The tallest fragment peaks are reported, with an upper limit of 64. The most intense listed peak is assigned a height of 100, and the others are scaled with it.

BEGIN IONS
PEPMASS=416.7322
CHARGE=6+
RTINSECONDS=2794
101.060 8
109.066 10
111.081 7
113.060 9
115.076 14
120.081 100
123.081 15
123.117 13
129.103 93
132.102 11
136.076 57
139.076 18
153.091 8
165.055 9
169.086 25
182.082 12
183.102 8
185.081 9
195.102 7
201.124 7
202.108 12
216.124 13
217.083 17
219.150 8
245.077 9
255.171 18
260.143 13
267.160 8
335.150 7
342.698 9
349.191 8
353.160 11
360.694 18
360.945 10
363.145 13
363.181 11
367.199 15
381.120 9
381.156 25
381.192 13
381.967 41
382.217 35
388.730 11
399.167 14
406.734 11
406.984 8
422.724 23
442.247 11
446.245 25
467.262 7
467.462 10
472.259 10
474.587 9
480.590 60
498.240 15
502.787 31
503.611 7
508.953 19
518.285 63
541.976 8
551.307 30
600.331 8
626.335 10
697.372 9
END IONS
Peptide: [+42.0106]-ARPRPREYKAGDLVFAKMKGY, 0.99
Modified residues: acetylation on the N-terminus
Formula: C113H179N33O29S
Precursor mass error: +9.1 ppm
Explained intensity: 37%
Bonds covered: 9 of 20
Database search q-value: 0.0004
Precursor neutral mass: 2494.350 Da
Stretches of unproven order: A1-G11, K19-G20
Peak labels:
182.082 y1
367.199 y3
498.240 y4
626.335 y5
697.372 y6
349.191 y6^2
422.724 y7^2
472.259 y8^2
442.247 b11^3
480.590 b12^3
518.285 b13^3
551.307 b14^3
600.331 b15^3
120.081 F immonium
136.076 Y immonium

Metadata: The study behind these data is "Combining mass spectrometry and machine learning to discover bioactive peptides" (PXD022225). Sample species: Mus musculus. Sample conditions: material: brain; strain: C57BL/KS; genotype: Lepr db/+; health: lean control; time: age 15 weeks. Was there a digestion step? No, the peptides were measured without protease treatment. Fragmented using HCD.